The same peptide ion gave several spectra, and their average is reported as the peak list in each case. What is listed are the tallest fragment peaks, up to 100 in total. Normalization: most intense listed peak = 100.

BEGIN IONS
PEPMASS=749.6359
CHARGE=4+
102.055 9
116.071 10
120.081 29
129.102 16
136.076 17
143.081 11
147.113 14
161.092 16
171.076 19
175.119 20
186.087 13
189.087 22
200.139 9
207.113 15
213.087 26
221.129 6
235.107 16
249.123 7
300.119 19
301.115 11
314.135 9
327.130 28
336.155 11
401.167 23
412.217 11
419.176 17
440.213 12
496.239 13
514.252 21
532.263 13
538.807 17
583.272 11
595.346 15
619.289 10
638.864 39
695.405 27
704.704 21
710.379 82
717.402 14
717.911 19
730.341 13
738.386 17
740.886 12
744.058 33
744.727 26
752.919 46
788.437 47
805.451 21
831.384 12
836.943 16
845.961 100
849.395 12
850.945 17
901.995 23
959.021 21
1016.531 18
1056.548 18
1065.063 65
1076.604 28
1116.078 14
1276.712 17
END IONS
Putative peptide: STETLSFTPDNINADISLGTLSGKTKER
Match confidence: 0.99
Elemental formula: C127H211N35O48
Calculated monoisotopic mass: 2994.5146 Da
Intensity explained: 71%
Taxon: Escherichia coli
Residues the ladder does not order: S1-T2, E3-T4, I12-N13, G19-L21, S22-E27
Ions assigned: 102.055 (imm. E) | 120.081 (imm. F) | 161.092 (a2) | 171.076 (b2-H2O) | 175.119 (y1) | 186.087 (int. NA) | 189.087 (b2) | 207.113 (int. SF-CO) | 213.087 (int. PD) | 221.129 (int. FT-CO) | 235.107 (int. SF) | 249.123 (int. FT) | 300.119 (b3-H2O) | 301.115 (int. NAD) | 314.135 (int. TPD) | 327.130 (int. PDN) | 336.155 (int. SFT) | 401.167 (b4-H2O) | 419.176 (b4) | 440.213 (int. PDNI) | 514.252 (b5-H2O) | 532.263 (b5) | 538.807 (y10++) | 595.346 (y11++) | 619.289 (b6) | 638.864 (y12++) | 695.405 (y13++) | 710.379 (y20+++) | 744.058 (y21+++) | 752.919 (y14++) | 788.437 (y15++) | 805.451 (y7) | 836.943 (y16-NH3++) | 849.395 (b8-H2O) | 901.995 (y17++) | 959.021 (y18++) | 1016.531 (y19++) | 1056.548 (y20-NH3++) | 1065.063 (y20++) | 1076.604 (y10) | 1276.712 (y12)

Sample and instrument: Sample organism: Escherichia coli. Ions fragmented via HCD.